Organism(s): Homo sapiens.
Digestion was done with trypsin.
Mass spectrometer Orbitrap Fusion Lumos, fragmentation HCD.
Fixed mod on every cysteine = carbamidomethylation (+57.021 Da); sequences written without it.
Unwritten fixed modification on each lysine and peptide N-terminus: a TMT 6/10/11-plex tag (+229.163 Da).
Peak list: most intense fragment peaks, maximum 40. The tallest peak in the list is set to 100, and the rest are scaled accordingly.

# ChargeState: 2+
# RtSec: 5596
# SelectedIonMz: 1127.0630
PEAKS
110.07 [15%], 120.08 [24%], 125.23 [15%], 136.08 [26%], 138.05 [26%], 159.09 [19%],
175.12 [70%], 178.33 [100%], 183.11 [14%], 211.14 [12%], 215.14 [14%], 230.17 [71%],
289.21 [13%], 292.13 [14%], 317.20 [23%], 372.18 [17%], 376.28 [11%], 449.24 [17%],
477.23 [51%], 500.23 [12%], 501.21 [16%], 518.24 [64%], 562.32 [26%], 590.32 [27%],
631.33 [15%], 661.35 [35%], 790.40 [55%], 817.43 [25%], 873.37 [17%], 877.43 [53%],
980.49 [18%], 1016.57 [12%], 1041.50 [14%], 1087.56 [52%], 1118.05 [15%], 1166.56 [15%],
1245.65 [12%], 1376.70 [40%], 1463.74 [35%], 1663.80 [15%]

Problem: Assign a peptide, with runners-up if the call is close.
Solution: SCIAESPLWYSVIPMDR
Confidence: 99%

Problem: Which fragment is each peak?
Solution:
  175.12 y1
  518.24 y4
  631.33 y5
  817.43 y7
  980.49 y8
  1166.56 y9
  1376.70 y11
  1463.74 y12
  1663.80 y14
  317.20 b1
  477.23 b2
  590.32 b3
  661.35 b4
  790.40 b5
  877.43 b6
  1087.56 b8
  500.23 y4-H2O
  501.21 y4-NH3
  289.21 a1
  449.24 a2
  562.32 a3
  1118.05 precursor-H2O(2+)
  211.14 int. PL
  136.08 Imm-Y
  159.09 Imm-W
  230.17 intact tag

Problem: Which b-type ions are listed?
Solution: b1, b2, b3, b4, b5, b6 and b8.